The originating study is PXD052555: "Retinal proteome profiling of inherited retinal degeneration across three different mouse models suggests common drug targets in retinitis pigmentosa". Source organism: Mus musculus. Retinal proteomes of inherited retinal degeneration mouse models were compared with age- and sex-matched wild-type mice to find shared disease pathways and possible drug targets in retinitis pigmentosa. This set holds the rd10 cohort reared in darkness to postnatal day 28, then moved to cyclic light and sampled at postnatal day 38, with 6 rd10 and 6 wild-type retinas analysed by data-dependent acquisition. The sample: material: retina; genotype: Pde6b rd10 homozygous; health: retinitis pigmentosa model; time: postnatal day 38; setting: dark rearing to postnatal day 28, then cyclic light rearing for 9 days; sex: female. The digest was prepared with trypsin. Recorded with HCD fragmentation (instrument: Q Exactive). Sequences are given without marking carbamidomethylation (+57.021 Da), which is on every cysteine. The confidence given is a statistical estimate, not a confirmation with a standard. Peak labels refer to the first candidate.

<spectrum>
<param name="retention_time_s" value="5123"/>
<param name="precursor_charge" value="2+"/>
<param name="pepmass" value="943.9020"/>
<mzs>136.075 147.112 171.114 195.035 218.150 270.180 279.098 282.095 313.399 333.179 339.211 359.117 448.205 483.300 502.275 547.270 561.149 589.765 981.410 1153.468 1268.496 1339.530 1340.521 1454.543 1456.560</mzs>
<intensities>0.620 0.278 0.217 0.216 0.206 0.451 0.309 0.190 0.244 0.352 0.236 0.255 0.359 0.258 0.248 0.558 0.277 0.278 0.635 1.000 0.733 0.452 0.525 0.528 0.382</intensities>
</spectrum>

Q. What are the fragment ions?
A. 147.112 y1 | 218.150 y2 | 333.179 y3 | 448.205 y4 | 547.270 y5 | 981.410 y9 | 1153.468 y11 | 1268.496 y12 | 1339.530 y13 | 1454.543 y14 | 171.114 b2 | 270.180 b3 | 1340.521 b13 | 279.098 internal YD | 359.117 internal DADG | 136.075 imm Y

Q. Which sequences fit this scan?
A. LGVYDADGDGDFDVDDAK
Chance of being right: 0.99

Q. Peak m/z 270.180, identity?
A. Identity of m/z 270.180: b3 - the first 3 residues (LGV), charge 1+.

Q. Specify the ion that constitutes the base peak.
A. At m/z 1153.468: y11, corresponding to the last 11 residues (GDGDFDVDDAK), charge 1+.